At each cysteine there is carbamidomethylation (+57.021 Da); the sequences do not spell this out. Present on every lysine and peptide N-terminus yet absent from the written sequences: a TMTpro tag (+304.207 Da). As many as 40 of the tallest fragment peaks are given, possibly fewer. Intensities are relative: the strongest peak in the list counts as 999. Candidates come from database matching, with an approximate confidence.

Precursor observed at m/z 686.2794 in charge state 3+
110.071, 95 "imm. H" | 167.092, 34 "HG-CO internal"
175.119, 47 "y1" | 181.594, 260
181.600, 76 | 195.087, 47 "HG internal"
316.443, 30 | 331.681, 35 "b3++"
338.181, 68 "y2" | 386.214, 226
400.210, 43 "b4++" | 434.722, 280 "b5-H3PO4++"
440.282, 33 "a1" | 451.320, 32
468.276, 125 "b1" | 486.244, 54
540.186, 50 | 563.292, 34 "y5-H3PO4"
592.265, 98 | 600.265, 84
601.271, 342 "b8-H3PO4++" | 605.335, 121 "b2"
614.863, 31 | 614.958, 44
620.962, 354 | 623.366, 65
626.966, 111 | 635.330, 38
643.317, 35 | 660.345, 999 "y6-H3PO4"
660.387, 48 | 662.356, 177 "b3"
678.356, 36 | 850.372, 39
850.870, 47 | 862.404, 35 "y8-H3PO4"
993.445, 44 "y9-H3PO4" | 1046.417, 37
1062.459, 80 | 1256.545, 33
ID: YHGHS(+79.97)MSDPGVS(+79.97)YR
P(correct): 0.99
Modifications: phosphorylation on S5 and phosphorylation on S12
Calculated monoisotopic mass: 2055.8236 Da
Error: -3.5 ppm
Explained intensity: 57%
Bonds covered: 6 of 13
Observed mass: 2055.816 Da
Order not shown by the fragments: S5-S12

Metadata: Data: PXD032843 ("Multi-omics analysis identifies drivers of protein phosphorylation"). In terms of species, the sample is from Mus musculus. Sample details: strain: Collaborative Cross strains (mixed in multiplex); material: heart; treatment: fasted 6 hours; extract: Fe-NTA phosphopeptide enrichment; multiplexed samples: male and female mice of 58 Collaborative Cross strains plus pooled reference. Peptides were generated by digestion with trypsin. These are HCD spectra.